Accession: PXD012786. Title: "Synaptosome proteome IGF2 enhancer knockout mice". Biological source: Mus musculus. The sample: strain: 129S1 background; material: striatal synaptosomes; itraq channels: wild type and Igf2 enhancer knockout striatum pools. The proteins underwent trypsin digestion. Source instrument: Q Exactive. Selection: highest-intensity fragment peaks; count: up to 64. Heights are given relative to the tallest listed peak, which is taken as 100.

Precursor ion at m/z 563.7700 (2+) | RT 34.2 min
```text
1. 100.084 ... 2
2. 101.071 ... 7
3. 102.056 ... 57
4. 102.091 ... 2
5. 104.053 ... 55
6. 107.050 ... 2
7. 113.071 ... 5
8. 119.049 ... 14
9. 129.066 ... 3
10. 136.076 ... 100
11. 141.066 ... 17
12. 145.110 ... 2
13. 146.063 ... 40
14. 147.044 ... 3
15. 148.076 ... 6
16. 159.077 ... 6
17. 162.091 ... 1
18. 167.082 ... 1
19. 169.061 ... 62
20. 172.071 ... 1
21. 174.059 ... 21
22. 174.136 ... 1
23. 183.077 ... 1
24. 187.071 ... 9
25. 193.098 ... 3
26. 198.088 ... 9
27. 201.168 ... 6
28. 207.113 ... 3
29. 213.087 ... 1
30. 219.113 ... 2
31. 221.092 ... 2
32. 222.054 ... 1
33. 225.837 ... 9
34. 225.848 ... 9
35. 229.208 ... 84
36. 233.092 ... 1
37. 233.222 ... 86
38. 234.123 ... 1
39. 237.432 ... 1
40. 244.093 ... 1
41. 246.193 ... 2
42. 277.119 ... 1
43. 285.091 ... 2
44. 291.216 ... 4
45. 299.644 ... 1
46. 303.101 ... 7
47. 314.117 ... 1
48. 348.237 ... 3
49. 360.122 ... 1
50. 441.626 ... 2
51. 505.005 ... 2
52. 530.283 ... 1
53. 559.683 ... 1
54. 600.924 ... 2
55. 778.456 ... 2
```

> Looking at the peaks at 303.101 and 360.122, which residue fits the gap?
The two peaks differ by 57.021; this matches glycine (G), residue mass 57.021.

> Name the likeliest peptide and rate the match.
{"(+42.01)-MEGGAYGAGK(+144.10)": "good"}

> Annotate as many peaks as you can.
102.056  imm E
104.053  imm M
136.076  imm Y
145.110  tag ion
146.063  a1
174.059  b1
244.093  internal EGG
285.091  b2-H2O
291.216  y1
303.101  b2
348.237  y2
360.122  b3